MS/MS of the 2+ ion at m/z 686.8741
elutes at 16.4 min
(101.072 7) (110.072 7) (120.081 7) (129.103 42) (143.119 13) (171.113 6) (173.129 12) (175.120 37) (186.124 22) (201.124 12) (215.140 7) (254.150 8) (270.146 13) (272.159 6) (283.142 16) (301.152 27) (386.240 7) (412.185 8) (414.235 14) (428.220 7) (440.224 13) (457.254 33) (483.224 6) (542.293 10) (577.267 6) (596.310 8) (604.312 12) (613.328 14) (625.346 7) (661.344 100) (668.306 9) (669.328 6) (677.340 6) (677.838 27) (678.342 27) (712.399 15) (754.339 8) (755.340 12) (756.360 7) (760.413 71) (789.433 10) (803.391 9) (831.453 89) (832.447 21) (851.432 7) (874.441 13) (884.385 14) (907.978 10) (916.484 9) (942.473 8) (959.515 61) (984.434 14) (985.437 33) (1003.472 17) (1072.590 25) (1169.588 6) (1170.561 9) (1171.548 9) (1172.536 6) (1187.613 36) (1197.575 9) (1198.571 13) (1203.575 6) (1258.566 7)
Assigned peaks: 175.120 y(1); 457.254 y(4); 604.312 y(5); 661.344 y(6); 760.413 y(7); 831.453 y(8); 959.515 y(9); 1072.590 y(10); 1187.613 y(11); 186.124 b(2); 301.152 b(3); 414.235 b(4); 542.293 b(5); 613.328 b(6); 712.399 b(7); 916.484 b(9); 440.224 y(4)-NH3; 942.473 y(9)-NH3; 1169.588 y(11)-H2O; 283.142 b(3)-H2O; 596.310 b(6)-NH3; 386.240 a(4); 143.119 internal-AV-CO; 171.113 internal-AV; 101.072 imm(Q); 120.081 imm(F)
Ranking:
1) GKDLQAVGFPNAR [high]
Mods: none
Precursor error: +5.6 ppm
Bond coverage: 9 of 12
Species: Acididesulfobacillus acetoxydans
Precursor neutral mass: 1371.734 Da

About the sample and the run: Organism of origin: Acididesulfobacillus acetoxydans. Sample conditions: strain: DSM 29876; material: cells; medium: anoxic basal medium with glycerol and yeast extract; time: mid-exponential phase; treatment: sulfate as electron acceptor (20 mM sulfate). Digestion protease: trypsin. Acquisition details: instrument Orbitrap Exploris 480, fragmentation HCD.